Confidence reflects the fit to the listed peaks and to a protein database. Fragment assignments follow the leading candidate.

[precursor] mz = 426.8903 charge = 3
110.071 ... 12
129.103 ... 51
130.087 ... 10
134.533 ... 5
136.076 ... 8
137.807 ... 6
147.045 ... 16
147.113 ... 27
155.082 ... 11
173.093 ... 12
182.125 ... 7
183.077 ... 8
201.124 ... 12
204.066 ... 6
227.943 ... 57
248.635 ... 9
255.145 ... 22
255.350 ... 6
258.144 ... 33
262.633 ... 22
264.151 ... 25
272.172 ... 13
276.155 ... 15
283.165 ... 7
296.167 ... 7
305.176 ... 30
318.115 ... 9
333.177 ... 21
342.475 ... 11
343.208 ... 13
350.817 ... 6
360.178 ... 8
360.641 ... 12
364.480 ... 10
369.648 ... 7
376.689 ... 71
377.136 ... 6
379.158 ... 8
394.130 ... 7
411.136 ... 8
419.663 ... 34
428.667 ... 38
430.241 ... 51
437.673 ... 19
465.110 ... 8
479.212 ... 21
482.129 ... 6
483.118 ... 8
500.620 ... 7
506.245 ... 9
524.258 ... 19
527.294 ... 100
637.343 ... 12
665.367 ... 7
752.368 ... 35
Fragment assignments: 272.172 is y2 +PR; 343.208 is y3 +A; 430.241 is y4 +S; 527.294 is y5 +P; 264.151 is y5(2+); 524.258 is b4; 262.633 is b4(2+); 637.343 is b5 +L; 752.368 is b6 +D; 376.689 is b6(2+); 255.145 is y2-17; 276.155 is b2-18; 506.245 is b4-18; 110.071 is immonium H
Best hit: HRETLDPSAPR (confidence 0.99)
PTMs: none; Calculated mass: 1277.6476 Da; Precursor mass error: +1.1 ppm; Share of listed intensity explained: 42%; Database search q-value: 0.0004; Observed mass: 1277.649 Da

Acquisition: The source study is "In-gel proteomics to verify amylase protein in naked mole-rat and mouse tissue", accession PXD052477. Species listed for the study: Mus musculus and Heterocephalus glaber. Experimental condition: extract: in-gel tryptic digest. Enzyme: trypsin. Fragmentation was carried out by HCD, with Orbitrap Exploris 480 as the instrument.